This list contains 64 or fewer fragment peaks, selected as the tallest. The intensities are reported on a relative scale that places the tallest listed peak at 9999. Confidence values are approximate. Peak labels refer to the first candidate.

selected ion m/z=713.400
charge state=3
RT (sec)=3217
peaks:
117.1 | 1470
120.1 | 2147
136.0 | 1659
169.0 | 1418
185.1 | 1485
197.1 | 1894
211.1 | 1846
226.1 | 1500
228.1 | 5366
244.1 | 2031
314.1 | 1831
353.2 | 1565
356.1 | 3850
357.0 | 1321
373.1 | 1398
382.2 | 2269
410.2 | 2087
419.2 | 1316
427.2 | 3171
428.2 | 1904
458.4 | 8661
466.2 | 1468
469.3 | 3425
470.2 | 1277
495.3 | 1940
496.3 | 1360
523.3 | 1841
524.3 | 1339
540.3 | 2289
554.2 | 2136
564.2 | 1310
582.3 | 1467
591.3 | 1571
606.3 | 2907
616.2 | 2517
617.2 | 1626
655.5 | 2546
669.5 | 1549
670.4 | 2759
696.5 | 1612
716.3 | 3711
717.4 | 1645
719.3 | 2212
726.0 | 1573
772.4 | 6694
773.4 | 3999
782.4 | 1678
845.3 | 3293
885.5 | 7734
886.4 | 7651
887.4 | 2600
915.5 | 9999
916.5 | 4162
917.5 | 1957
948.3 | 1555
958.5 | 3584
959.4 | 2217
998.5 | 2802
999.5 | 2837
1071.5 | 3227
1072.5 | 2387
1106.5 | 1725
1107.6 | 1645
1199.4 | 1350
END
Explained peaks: y4 = 469.3, y5 = 606.3, y6 = 719.3, y8 = 915.5, y8²⁺ = 458.4, y13²⁺ = 726.0, y14²⁺ = 782.4, y17²⁺ = 948.3, b2 = 244.1, b2-H2O = 226.1, b3-H2O = 373.1, b10-H2O = 1106.5, b6-H2O or y18³⁺ = 670.4, imm(F) = 120.1, y4+i = 470.2, y8+i = 916.5
Sequences that fit:
1. ENFALIHVSLVPVIHGEQK[Label:13C(6)15N(2)], probability 99%
Elemental formula: C92[13C]6H156N24[15N]2O27
Theoretical neutral mass: 2137.1775 Da
Backbone bonds with an ion: 7 of 18
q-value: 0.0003

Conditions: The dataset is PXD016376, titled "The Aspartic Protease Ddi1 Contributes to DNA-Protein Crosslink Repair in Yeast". Origin (species): Saccharomyces cerevisiae. Enzyme used for proteolysis: trypsin. Which instrument and fragmentation? Orbitrap Fusion and HCD. Fragment tolerance: 0.5 m/z.